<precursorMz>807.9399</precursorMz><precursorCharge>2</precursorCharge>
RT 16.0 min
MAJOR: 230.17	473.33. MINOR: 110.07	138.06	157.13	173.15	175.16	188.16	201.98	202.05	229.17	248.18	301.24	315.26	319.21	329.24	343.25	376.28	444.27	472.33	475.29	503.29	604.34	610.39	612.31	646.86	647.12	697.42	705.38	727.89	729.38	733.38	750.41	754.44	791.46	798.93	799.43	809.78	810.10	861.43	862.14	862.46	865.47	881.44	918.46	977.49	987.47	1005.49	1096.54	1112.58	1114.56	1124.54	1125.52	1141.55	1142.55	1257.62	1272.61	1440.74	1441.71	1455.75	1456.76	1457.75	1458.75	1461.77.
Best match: [TMT6plex]-LC[Carbamidomethyl]TEQGSHPK[TMT6plex]
Estimated confidence: high, 99%
Alternative assignments: none found
Elemental formula: C63[13C]8H117N17[15N]2O21S
Precursor mass error: +3.2 ppm
Share of listed intensity explained: 69%
Backbone bonds with an ion: 9 of 9
Taxon: Homo sapiens
Neutral mass: 1613.865 Da
Residues whose order the peaks leave open: none
Annotated peaks: y1 at 376.28 | y2 at 473.33 | y3 at 610.39 | y4 at 697.42 | y5 at 754.44 | b1 at 343.25 | b2 at 503.29 | b3 at 604.34 | b4 at 733.38 | b5 at 861.43 | b6 at 918.46 | b7 at 1005.49 | b8 at 1142.55 | y6-NH3 at 865.47 | b7-H2O at 987.47 | b8-H2O at 1124.54 | b8-NH3 at 1125.52 | a1 at 315.26 | a2 at 475.29 | a4 at 705.38 | a7 at 977.49 | a8 at 1114.56 | prec-H2O++ at 798.93 | prec-NH3++ at 799.43 | H immonium at 110.07 | intact tag at 230.17

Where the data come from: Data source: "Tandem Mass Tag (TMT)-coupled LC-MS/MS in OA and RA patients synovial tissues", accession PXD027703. Species: Homo sapiens. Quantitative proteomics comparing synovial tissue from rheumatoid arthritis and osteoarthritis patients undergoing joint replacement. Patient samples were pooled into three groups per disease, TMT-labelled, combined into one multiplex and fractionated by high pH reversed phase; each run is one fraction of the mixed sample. Conditions of this sample: run type: fraction series; material: synovial tissue; mixed groups: rheumatoid arthritis pools and osteoarthritis pools; extract: high pH reversed-phase peptide fraction. Proteolytic enzyme: trypsin. Instrument used: Q Exactive. Fragmentation used: HCD.